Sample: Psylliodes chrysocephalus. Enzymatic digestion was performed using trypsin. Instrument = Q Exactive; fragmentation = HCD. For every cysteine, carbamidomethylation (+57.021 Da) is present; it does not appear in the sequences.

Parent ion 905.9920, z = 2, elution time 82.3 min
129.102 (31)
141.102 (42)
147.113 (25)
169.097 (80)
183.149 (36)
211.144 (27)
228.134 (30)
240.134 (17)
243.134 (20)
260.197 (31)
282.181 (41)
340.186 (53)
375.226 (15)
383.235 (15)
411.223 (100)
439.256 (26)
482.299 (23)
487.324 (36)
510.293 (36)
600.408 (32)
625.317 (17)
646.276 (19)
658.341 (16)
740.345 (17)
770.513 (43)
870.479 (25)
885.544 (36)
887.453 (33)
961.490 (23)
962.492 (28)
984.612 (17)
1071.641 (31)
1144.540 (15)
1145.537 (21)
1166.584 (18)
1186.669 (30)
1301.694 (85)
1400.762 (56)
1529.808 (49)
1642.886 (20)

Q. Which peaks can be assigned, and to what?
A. 147.113 y1 +K; 260.197 y2 +L; 487.324 y4 +NL; 600.408 y5 +I; 770.513 y7 +GI; 885.544 y8 +D; 984.612 y9 +V; 1071.641 y10 +S; 1186.669 y11 +D; 1301.694 y12 +D; 1400.762 y13 +V; 1529.808 y14 +E; 1642.886 y15 +I; 870.479 y16²⁺ +P; 169.097 b2 +AP; 282.181 b3 +I; 411.223 b4 +E; 510.293 b5 +V; 625.317 b6 +D; 740.345 b7 +D; 129.102 y1-H2O; 141.102 a2; 482.299 a5; 183.149 int. PI-CO; 211.144 int. PI; 228.134 int. IN; 243.134 int. IE; 340.186 int. PIE; 439.256 int. PIEV

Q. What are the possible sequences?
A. APIEVDDSVDGIINLLK (0.99)

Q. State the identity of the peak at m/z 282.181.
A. Peak at m/z 282.181, assigned b3: the first 3 residues (API), charge 1+.

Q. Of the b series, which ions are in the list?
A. b2, b3, b4, b5, b6 and b7.

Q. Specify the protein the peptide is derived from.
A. C-factor (PSYICH_LOCUS8435, A0A9P0CYM2), residues 211 to 227.

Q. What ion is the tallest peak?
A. The m/z 411.223 peak is b4, meaning the first 4 residues (APIE), charge 1+.